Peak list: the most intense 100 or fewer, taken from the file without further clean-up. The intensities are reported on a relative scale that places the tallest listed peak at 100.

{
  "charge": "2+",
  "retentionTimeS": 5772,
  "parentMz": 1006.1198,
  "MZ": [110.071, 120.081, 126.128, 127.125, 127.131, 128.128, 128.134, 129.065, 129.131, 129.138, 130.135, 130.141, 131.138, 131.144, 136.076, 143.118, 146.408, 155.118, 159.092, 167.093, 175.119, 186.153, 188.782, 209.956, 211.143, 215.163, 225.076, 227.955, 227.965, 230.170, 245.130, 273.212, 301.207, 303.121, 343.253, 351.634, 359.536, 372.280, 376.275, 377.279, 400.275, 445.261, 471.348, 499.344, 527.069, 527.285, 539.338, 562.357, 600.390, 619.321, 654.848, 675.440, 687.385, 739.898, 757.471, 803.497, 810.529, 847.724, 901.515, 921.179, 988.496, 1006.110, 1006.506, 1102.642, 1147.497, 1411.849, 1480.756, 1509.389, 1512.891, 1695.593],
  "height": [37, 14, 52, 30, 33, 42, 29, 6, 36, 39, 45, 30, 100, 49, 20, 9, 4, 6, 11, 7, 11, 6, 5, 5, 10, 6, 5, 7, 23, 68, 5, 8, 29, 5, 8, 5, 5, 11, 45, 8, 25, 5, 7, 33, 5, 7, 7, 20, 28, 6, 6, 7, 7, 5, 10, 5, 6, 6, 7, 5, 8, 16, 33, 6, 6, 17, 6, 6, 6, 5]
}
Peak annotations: 376.275 y1, 562.357 y2, 675.440 y3, 803.497 y4, 1102.642 y7, 1411.849 y10, 1512.891 y11, 301.207 b1, 400.275 b2, 499.344 b3, 600.390 b4, 810.529 b6, 273.212 a1, 372.280 a2, 471.348 a3, 211.143 internal PI, 159.092 immonium W, 230.170 tag ion, 126.128 reporter ion, 127.125 reporter ion, 127.131 reporter ion, 128.128 reporter ion, 128.134 reporter ion, 129.131 reporter ion, 129.138 reporter ion, 130.135 reporter ion, 130.141 reporter ion, 131.138 reporter ion, 131.144 reporter ion, 377.279 y1 iso1
Suggested sequence: [TMT6plex]-AVVTPIVGIEQLWK[TMT6plex]
Chance of being right: 0.99
Alternative assignments: none found
Molecular formula: C90[13C]8H161N19[15N]2O23
Calculated monoisotopic mass: 2010.2283 Da
Precursor mass error: -1.6 ppm
Explained intensity: 70%
Bonds covered: 10 of 13
Protein: Protein suppressor of forked (su(f), P25991)
Location: 176-189
Organism: Drosophila melanogaster
Measured neutral mass: 2010.225 Da
Order taken from the database: P5-I6, G8-E10

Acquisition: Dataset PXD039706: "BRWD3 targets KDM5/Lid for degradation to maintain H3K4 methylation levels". The sample analysed here came from Drosophila melanogaster. Recorded for this sample: material: embryos; time: 18-24 h after egg laying; extract: anti-HA immunoprecipitation; mixed conditions: BRWD3-HA IP and Oregon-R control IP, 3 replicates each. The proteins had been digested by trypsin. Note that the data were acquired on Orbitrap Fusion with HCD fragmentation.